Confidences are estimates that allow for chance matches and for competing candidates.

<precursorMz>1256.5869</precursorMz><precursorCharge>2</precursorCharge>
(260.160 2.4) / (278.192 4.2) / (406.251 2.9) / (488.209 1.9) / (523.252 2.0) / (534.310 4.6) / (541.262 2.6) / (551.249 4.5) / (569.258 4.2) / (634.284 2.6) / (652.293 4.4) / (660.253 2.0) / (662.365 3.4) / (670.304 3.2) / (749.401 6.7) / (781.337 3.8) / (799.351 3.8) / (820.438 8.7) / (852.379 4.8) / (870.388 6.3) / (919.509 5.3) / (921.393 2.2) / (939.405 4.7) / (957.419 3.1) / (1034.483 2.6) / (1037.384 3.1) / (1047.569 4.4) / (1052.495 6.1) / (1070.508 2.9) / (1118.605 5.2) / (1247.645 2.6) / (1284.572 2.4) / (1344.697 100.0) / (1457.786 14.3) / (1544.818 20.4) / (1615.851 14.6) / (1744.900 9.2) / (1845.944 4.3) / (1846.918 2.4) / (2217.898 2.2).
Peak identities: 278.19 (y2 +PR(+6)), 406.25 (y4 +GA), 534.31 (y6 +GA), 662.37 (y8 +GA), 749.40 (y9 +S), 820.44 (y10 +A), 919.51 (y11 +V), 1047.57 (y12 +Q), 1118.61 (y13 +A), 1247.65 (y14 +E), 1344.70 (y15 +P), 1457.79 (y16 +L), 1544.82 (y17 +S), 1615.85 (y18 +A), 1744.90 (y19 +E), 1845.94 (y20 +T), 569.26 (b6-H3PO4), 670.30 (b7-H3PO4), 799.35 (b8-H3PO4), 870.39 (b9-H3PO4), 957.42 (b10-H3PO4), 1037.38 (b10-H2O), 1070.51 (b11-H3PO4)
Best match: EAEGS(ph)LTEASLPEAQVASGAGAGAPR(+6)
Confidence: 98%
Runners-up: none found
Elemental formula: C94[13C]6H165N30O43P; Calculated mass: 2511.1586 Da; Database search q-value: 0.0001; Protein's organism: Homo sapiens; Measured neutral mass: 2511.159 Da

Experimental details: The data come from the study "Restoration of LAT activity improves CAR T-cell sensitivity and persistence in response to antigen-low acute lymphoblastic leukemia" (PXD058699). Material from Homo sapiens was analysed. Digestion was done with trypsin. Source instrument: Q Exactive HF-X. Fragment m/z values are singly charged equivalents where a charge could be assigned, and as recorded otherwise.